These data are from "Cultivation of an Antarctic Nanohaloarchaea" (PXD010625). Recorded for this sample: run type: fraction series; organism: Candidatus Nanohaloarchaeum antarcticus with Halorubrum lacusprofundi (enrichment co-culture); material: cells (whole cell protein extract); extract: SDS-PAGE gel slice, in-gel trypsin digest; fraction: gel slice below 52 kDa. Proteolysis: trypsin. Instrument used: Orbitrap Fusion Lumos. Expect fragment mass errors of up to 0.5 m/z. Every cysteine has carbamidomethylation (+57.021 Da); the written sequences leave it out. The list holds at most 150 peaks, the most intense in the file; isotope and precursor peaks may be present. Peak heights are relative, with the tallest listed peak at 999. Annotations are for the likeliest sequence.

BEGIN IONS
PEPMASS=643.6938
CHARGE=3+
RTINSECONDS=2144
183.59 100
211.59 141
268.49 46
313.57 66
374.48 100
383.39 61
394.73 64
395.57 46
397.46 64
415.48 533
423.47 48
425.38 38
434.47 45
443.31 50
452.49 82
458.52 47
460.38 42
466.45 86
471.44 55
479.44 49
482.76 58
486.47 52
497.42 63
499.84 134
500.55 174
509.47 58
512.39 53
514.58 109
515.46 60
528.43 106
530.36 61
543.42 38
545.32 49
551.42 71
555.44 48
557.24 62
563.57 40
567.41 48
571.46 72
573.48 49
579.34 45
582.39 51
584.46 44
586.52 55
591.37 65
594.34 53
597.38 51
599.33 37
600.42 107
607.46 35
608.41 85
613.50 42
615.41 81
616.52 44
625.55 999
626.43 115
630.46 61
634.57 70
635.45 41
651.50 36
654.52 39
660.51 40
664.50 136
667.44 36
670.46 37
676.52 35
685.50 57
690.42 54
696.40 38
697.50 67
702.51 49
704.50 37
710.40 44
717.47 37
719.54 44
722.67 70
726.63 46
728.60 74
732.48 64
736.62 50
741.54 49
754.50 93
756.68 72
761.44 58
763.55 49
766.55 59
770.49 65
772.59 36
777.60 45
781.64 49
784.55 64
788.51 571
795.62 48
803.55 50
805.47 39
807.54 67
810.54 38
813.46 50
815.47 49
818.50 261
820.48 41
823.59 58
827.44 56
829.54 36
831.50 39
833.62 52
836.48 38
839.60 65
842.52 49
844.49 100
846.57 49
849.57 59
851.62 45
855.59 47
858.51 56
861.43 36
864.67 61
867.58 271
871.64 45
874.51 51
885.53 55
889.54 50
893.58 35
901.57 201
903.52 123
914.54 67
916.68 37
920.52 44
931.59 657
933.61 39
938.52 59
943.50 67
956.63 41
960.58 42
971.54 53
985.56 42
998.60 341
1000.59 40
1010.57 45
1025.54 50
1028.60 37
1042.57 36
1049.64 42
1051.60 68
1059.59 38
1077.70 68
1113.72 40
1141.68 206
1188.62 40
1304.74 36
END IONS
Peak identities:
415.48 y5+
466.45 b9++
499.84 y10++
528.43 y6+
608.41 y7-NH3+
625.55 y7+
626.43 y7+ isotope
664.50 b6+
761.44 b7+
788.51 y8+
818.50 b8+
844.49 y17++
901.57 y9+
931.59 b9+
998.60 y10+
1028.60 b10+
1141.68 b11+
1304.74 b12+
Top candidate: LKGM(+15.99)FAPGLPLYPLPGGGK
P(correct): 99%
Modifications: oxidation on M4; Chemical formula: C92H145N21O22S; Theoretical neutral mass: 1928.0594 Da; Mass error: +0.1 ppm; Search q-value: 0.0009; Neutral mass: 1928.060 Da; Residues whose order the peaks leave open: L1-K2, G3-A6, P15-K19